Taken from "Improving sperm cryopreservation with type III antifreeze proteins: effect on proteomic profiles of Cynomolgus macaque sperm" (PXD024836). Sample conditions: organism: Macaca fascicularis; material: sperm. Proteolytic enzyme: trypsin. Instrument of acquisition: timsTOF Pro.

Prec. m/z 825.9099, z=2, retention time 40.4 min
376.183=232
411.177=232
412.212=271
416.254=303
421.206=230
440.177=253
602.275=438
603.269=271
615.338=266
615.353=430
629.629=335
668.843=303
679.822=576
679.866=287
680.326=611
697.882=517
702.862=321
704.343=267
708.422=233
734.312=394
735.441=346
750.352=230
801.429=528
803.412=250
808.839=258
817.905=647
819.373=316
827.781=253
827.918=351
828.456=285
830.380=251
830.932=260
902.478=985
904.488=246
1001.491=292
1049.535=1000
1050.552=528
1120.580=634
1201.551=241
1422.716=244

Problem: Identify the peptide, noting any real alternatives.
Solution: VESSQAFTWQAQLR (99%)

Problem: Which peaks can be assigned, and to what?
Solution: {"y3": 416.254, "b6": 602.275, "y5": 615.353, "y6": 801.429, "y7": 902.478, "y8": 1049.535, "y9": 1120.580, "y12": 1422.716}

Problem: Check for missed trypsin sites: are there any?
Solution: It has none.

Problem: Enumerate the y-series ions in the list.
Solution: y3, y5, y6, y7, y8, y9 and y12.

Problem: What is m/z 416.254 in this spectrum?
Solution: That's y3 at m/z 416.254, in other words the last 3 residues (QLR), charge 1+.

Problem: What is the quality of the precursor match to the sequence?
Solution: Error in ppm: -6.6 (calculated m/z 825.9154).